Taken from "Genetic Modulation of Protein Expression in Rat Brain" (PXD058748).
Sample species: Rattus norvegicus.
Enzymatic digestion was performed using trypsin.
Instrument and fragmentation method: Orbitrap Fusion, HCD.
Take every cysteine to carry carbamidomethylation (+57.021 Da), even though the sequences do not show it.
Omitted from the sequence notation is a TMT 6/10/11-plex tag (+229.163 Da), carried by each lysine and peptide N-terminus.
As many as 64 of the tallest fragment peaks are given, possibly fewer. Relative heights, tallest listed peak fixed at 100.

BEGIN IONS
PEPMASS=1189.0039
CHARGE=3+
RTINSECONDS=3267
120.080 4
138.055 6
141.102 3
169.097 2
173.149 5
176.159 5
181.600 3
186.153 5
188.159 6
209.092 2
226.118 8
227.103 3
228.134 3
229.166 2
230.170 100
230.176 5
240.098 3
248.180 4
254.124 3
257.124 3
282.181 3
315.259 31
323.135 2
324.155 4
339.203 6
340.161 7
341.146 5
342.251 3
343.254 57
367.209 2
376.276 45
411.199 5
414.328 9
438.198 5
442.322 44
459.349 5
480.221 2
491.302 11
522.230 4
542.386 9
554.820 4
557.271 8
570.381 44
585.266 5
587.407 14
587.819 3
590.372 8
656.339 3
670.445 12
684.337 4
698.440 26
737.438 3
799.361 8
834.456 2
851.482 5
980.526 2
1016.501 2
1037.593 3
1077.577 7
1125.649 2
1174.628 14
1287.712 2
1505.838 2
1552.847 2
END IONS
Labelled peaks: 120.08 immonium F; 141.10 internal-PA-CO; 169.10 internal-PA; 209.09 internal-PE-H2O; 226.12 internal-QP; 227.10 internal-PE; 228.13 internal-VQ; 230.17 cleaved tag; 257.12 internal-QQ; 282.18 internal-PAL; 315.26 a1; 323.14 internal-PEN-H2O; 324.16 internal-PPE; 339.20 internal-PALG; 340.16 internal-PQN; 341.15 internal-PEN; 343.25 b1; 376.28 y1; 411.20 internal-PQNA; 414.33 a2; 438.20 internal-PPEN; 442.32 b2; 491.30 y2; 542.39 a3; 570.38 b3; 585.27 internal-PPENF; 587.82 y8(2+); 590.37 y3; 670.45 a4; 684.34 internal-PPENFV; 698.44 b4; 737.44 y4; 834.46 y5-NH3; 851.48 y5; 980.53 y6; 1037.59 b7; 1077.58 y7; 1174.63 y8; 1287.71 y9
Assignment: LVQQPQNASTFINRPALGILPPENFVDK [99%]
Modifications: only the fixed ones | Elemental formula: C157[13C]8H264N40[15N]2O45 | Calculated mass: 3563.9870 Da | Explained intensity: 82% | Bond coverage: 14 of 27 | Source protein: 4-aminobutyrate aminotransferase, mitochondrial (Abat, P50554) | Order not shown by the fragments: P5-N7, A8-I19